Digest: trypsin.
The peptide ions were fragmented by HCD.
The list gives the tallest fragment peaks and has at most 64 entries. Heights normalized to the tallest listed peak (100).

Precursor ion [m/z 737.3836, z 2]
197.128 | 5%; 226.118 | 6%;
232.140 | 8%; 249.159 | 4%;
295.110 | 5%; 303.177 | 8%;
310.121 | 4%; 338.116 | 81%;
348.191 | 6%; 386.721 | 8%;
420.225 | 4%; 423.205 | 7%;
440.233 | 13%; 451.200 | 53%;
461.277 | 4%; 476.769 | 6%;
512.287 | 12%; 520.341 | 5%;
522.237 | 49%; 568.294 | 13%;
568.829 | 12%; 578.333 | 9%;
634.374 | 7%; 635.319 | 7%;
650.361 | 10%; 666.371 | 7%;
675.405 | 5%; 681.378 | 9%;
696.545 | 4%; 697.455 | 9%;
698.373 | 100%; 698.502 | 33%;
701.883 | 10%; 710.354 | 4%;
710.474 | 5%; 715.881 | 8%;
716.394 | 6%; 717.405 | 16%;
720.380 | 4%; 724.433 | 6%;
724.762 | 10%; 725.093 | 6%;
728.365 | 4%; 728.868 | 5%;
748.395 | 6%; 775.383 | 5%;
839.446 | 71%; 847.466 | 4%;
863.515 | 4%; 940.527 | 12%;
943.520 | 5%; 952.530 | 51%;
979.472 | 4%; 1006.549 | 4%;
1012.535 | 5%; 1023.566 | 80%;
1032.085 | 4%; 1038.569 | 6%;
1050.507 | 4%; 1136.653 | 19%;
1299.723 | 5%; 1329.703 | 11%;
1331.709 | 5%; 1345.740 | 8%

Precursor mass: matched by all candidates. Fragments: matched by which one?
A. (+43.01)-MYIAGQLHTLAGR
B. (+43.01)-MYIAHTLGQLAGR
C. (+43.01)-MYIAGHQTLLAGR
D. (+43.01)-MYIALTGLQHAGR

The answer is D.

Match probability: 0.99
Fragment ions:
y2	232.140
y3	303.177
a2	310.121
b2	338.116
internal YIA	348.191
y8^2	420.225
a3	423.205
y4	440.233
b3	451.200
internal YIAL	461.277
y9^2	476.769
y10^2	512.287
b4	522.237
y5	568.294
y11^2	568.829
b5	635.319
y12^2	650.361
y6	681.378
p-NH3^2	728.868
b7-H2O	775.383
y8	839.446
y9	952.530
y10-NH3	1006.549
y10	1023.566
y11	1136.653
y12	1299.723